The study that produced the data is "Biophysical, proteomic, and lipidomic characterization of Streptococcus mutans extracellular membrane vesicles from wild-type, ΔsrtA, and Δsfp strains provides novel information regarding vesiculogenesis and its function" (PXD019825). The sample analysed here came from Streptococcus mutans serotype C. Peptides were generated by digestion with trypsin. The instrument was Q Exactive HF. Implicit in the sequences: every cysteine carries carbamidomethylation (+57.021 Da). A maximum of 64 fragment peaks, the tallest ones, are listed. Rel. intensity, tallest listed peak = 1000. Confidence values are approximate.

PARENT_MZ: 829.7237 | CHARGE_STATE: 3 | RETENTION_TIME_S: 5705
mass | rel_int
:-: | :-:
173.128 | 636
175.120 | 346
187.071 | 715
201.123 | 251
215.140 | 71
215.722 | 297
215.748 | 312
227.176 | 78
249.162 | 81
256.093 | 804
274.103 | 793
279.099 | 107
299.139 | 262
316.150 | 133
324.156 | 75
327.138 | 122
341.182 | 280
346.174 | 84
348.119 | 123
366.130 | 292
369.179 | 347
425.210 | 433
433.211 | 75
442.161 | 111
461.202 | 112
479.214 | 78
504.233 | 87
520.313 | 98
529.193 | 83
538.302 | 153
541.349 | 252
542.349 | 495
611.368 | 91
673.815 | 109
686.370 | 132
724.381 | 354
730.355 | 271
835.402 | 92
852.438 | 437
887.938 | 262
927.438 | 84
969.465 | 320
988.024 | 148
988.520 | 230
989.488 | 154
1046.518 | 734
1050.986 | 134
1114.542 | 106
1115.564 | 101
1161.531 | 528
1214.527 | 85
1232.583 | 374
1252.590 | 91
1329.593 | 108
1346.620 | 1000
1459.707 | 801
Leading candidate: GESIYYDSILNADGHQWISYR
Match probability: 0.99
Competing matches: nothing close
PTMs: none; Calculated mass: 2486.1503 Da; Precursor mass error: -0.4 ppm; Share of listed intensity explained: 75%; Backbone bonds with an ion: 16 of 20; Measured neutral mass: 2486.149 Da; Order taken from the database: G1-E2, D7-I9, S19-Y20
Labelled peaks: 175.120 = y1 | 425.210 = y3 | 538.302 = y4 | 724.381 = y5 | 852.438 = y6 | 989.488 = y7 | 1046.518 = y8 | 1161.531 = y9 | 1232.583 = y10 | 1346.620 = y11 | 673.815 = y11^2+ | 1459.707 = y12 | 730.355 = y12^2+ | 887.938 = y15^2+ | 969.465 = y16^2+ | 1050.986 = y17^2+ | 187.071 = b2 | 274.103 = b3 | 835.402 = y6-17 | 1329.593 = y11-17 | 256.093 = b3-18 | 369.179 = b4-18 | 173.128 = int(SI-28) | 201.123 = int(SI) | 227.176 = int(IL) | 279.099 = int(YD) | 316.150 = int(DSI) | 348.119 = int(YDS-18) | 366.130 = int(YDS) | 442.161 = int(YYD) | 479.214 = int(YDSI) | 529.193 = int(YYDS)